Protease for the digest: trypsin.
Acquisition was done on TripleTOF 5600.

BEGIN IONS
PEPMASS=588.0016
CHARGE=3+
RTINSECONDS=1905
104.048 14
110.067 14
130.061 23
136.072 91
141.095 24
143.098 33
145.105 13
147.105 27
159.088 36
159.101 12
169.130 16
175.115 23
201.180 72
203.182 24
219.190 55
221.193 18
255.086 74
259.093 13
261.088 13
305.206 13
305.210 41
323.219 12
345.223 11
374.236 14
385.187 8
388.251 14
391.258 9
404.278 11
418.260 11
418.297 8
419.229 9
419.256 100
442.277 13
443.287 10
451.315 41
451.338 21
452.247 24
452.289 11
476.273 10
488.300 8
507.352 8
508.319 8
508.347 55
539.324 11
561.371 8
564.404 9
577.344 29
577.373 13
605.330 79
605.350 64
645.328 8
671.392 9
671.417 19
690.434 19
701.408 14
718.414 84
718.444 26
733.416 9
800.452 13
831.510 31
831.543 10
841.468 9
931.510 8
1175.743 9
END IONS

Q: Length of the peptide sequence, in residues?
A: 9 residues in total.

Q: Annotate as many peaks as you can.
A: 451.315 = y1+ | 508.347 = y2+ | 671.392 = y3+ | 800.452 = y4+ | 419.256 = b1+ | 605.330 = b2+ | 718.414 = b3+ | 831.510 = b4+ | 391.258 = a1+ | 577.344 = a2+ | 690.434 = a3+ | 305.210 = tag ion

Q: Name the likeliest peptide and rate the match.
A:
1) (itraq8)-NWLLMEYGK(itraq8) - 0.99

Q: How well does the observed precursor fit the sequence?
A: Against the calculated m/z of 587.9988, the error is +4.8 ppm.

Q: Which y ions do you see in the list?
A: y1, y2, y3 and y4.

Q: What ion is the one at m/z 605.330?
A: It is b2+ at m/z 605.330: the first 2 residues (NW), charge 1+.

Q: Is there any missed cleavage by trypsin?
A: Missed cleavages: none.